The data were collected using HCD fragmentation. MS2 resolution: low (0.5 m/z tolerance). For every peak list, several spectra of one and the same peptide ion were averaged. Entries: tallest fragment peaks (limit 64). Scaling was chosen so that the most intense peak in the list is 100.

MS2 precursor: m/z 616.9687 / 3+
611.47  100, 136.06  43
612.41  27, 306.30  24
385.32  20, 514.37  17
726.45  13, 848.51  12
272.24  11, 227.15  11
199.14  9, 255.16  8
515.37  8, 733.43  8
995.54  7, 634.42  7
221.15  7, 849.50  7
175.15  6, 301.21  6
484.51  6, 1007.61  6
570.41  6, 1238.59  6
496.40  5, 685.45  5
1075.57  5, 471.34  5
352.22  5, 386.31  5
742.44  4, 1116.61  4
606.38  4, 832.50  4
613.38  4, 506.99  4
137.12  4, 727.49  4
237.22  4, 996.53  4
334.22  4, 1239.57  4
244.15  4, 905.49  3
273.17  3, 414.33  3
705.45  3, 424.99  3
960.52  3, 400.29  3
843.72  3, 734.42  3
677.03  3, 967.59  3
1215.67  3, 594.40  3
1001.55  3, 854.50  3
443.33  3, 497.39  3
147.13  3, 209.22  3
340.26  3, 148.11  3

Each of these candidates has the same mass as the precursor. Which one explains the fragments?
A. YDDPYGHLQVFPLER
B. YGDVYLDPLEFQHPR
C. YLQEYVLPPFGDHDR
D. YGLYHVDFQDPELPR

Candidate D: YGLYHVDFQDPELPR. The number of matched b and y ions is 8 for A, 4 for B, 2 for C and 22 for D.

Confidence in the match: almost certain
Peak labels:
| m/z | ion |
|---|---|
| 136.06 | immonium Y |
| 175.15 | y1 |
| 221.15 | b2 |
| 255.16 | y2-NH3 |
| 272.24 | y2 |
| 306.30 | a3 or y5(2+) |
| 334.22 | b3 |
| 385.32 | y3 |
| 386.31 | y3 13C |
| 424.99 | b7(2+) |
| 496.40 | y4-H2O |
| 514.37 | y4 |
| 594.40 | y5-NH3 |
| 606.38 | a5 |
| 611.47 | y5 |
| 612.41 | y5 13C |
| 634.42 | b5 |
| 677.03 | y11(2+) |
| 705.45 | a6 |
| 726.45 | y6 |
| 727.49 | y6 13C |
| 733.43 | b6 |
| 734.42 | b6 13C |
| 843.72 | y14(2+) |
| 848.51 | b7 |
| 849.50 | b7 13C |
| 854.50 | y7 |
| 995.54 | b8 |
| 996.53 | b8 13C |
| 1001.55 | y8 |
| 1116.61 | y9 |
| 1215.67 | y10 |
| 1238.59 | b10 |
| 1239.57 | b10 13C |